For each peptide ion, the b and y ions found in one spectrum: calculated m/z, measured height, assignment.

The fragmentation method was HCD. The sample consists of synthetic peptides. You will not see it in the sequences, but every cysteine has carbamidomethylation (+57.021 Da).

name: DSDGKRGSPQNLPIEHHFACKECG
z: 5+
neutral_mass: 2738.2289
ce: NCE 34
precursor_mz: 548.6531
mz_values: [571.763,742.824,514.741,236.070,495.552,203.066,493.208,694.298,573.234,724.275,1008.403,637.756,653.238,871.344,504.705,803.364,450.712,365.113,628.305,402.186,343.497,1145.462,1028.476,381.511,419.206,318.093,300.811,733.373,659.311,375.115,1274.504]
intensity_values: [1000,747,550,310,174,161,124,123,119,107,107,100,97,97,87,69,68,54,49,43,35,30,30,29,28,28,25,22,18,15,14]
ion: ["b11++","y12++","b10++","y2","y12+++","b2","y4","y11++","y9++","y6","y8","y10++","y5","y7","y8++","b8","b9++","y3","b12++","b8++","b10+++","y9","b10","b11+++","b12+++","b3","b9+++","b14++","b6","b4","y10"]

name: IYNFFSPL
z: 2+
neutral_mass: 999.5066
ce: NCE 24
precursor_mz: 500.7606
mz_values: [229.155,316.187,772.366,538.266,391.198,132.102,685.334]
intensity_values: [1000,195,97,82,78,71,42]
ion: ["y2","y3","b6","b4","b3","y1","b5"]

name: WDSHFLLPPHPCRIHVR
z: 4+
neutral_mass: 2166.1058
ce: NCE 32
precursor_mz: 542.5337
mz_values: [634.843,586.317,469.261,423.565,537.791,691.385,786.357,175.119,747.927,821.462,899.441,673.273,391.214,358.863,661.016,498.751,593.663,526.204,461.259,393.682,937.515,524.330,302.114,411.246]
intensity_values: [1000,822,743,361,225,157,151,149,149,135,129,96,81,74,61,49,47,25,18,16,15,14,12,11]
ion: ["y10++","y9++","y7++","y10+++","y8++","y11++","b6","y1","y12++","y13++","b7","b5","y9+++","y8+++","y16+++","b8++","y14+++","b4","y11+++","b6++","y7","y4","b2","y3"]

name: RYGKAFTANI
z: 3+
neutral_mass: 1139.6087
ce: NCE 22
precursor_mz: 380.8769
mz_values: [505.264,132.102,412.724,448.243,362.200,576.325,246.145,253.148,723.394]
intensity_values: [1000,992,409,389,99,79,52,50,46]
ion: ["b9++","y1","b7++","b8++","b6++","b5","y2","b4++","b6"]

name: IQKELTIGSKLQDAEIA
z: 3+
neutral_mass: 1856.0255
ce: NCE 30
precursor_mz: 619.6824
mz_values: [827.954,203.139,242.150,763.433,727.914,826.503,713.419,499.287,612.372,670.401,370.245,884.496,413.755,970.557,883.525,606.372,357.213,1098.652,1031.537,1211.736,549.830,332.182,744.401,442.266,518.246,887.483,1339.794]
intensity_values: [1000,543,385,324,229,192,191,171,158,89,55,45,39,38,31,26,24,20,19,13,13,11,11,9,9,9,8]
ion: ["b15++","y2","b2","b14++","b13++","b7","b6","b4","b5","b12++","b3","b16++","b7++","b9","b8","b11++","b6++","b10","y10","b11","b10++","y3","y14++","b8++","y5","y8","b12"]

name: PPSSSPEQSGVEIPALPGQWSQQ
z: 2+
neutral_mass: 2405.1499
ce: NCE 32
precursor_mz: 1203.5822
mz_values: [830.379,1295.611,1111.553,1182.527,943.463,1053.485,456.209,1576.785,810.363,548.246,682.304,1463.701,275.135,362.167,147.076,897.395,954.416,369.177,1224.637,282.145,676.305,1014.500,733.326]
intensity_values: [1000,370,367,332,166,110,83,83,77,73,66,64,51,49,44,43,32,23,23,18,13,11,8]
ion: ["y7","b13","y10","b12","y8","b11","b5","b16","b8","y4","b7","b15","y2","y3","y1","b9","b10","b4","y11","b3","y5","y9","y6"]

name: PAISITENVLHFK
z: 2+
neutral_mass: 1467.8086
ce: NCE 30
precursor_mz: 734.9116
mz_values: [169.097,987.526,1187.642,282.181,431.240,369.213,1100.610,294.181,147.113,650.867,1300.726,757.436,886.478,594.325,686.385,544.324,1371.763,482.297,712.388,1175.642,588.325]
intensity_values: [1000,438,431,362,240,227,173,169,158,134,121,119,106,95,95,68,66,64,58,56,51]
ion: ["b2","y8","y10","b3","y3","b4","y9","y2","y1","y11++","y11","y6","y7","y10++","y12++","y4","y12","b5","b7","b11","b11++"]

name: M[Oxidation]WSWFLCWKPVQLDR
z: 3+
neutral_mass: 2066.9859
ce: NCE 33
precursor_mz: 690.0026
mz_values: [727.410,867.943,824.427,731.387,334.122,855.505,601.311,657.853,1041.584,175.119,1201.615,1314.699,531.289,364.208,630.357,960.983,428.256,403.230,1461.767,290.146,521.296,754.302]
intensity_values: [1000,271,204,202,193,187,173,165,157,155,131,68,65,47,42,37,33,31,23,16,12,7]
ion: ["y6","y13++","y12++","y11++","b2","y7","y9++","y10++","y8","y1","y9","y10","y4","y6++","y5","y14++","y7++","y3","y11","y2","y8++","b5"]

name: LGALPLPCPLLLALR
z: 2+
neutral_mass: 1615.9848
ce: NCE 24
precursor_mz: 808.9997
mz_values: [1262.765,631.886,526.818,242.150,1052.629,355.234,565.371,688.428,452.287,795.545,171.113,1165.713,583.360,359.240,472.324,955.576,175.119,822.454,585.408,288.203,1258.759,478.292,1145.675,662.424,1375.849,723.947,398.276,1032.591,1329.796,698.492,752.458,1442.880,1446.886,1503.908]
intensity_values: [1000,912,831,806,785,301,283,212,210,128,67,66,42,35,31,26,19,16,14,14,9,9,8,7,6,6,6,5,5,4,4,3,2,2]
ion: ["y11","y11++","y9++","b3","y9","b4","b6","y12++","b5","y7","b2","y10","y10++","y3","y4","y8","y1","b8","y5","y2","b12","y8++","b11","b7","y12","y13++","y7++","b10","b13","y6","y14++","b14","y13","y14"]

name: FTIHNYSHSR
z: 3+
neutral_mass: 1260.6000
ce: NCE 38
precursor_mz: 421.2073
mz_values: [763.348,649.305,450.707,486.242,175.119,262.151,399.210,900.407,382.178,249.123,200.109,499.266,243.625,325.156,613.309,507.249]
intensity_values: [1000,516,414,374,349,313,280,226,140,85,73,34,26,25,25,9]
ion: ["y6","y5","y7++","y4","y1","y2","y3","y7","y6++","b2","y3++","b4","y4++","y5++","b5","y8++"]

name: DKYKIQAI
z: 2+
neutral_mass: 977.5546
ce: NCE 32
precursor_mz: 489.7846
mz_values: [735.440,203.139,132.102,244.129,432.271,424.237,572.377,407.193,331.198,847.467,776.430,648.372,535.287,444.282,388.719,324.689,863.535]
intensity_values: [1000,824,818,543,534,425,361,323,220,216,216,149,144,122,74,21,9]
ion: ["y6","y2","y1","b2","y7++","b7++","y5","b3","y3","b7","b6","b5","b4","y4","b6++","b5++","y7"]